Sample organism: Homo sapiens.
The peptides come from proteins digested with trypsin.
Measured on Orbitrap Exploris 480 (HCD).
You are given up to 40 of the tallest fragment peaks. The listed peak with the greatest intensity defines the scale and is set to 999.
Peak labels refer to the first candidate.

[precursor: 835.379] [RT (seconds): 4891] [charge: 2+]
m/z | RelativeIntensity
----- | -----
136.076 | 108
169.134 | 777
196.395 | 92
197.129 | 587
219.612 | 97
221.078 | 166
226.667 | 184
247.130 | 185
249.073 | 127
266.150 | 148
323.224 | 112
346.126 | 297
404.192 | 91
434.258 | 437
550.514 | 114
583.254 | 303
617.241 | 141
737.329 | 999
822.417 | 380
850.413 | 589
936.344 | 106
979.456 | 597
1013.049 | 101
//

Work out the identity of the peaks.
737.33 b4, 169.13 internal PV-CO, 979.46 b6, 850.41 b5, 197.13 internal PV, 434.26 b1, 822.42 a5, 583.25 b2, 346.13 internal PVC[Methylthio], 247.13 y2, 221.08 internal VC[Methylthio]-CO, 249.07 internal VC[Methylthio]

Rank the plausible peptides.
[TMTpro]-EC[Methylthio]PGIEPVC[Methylthio]VDL (0.99)

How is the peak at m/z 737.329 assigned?
m/z: 737.329 | Ion: b4 | Description: the first 4 residues (ECPG), charge 1+

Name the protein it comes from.
L-xylulose reductase (DCXR, Q7Z4W1), residues 50 to 61.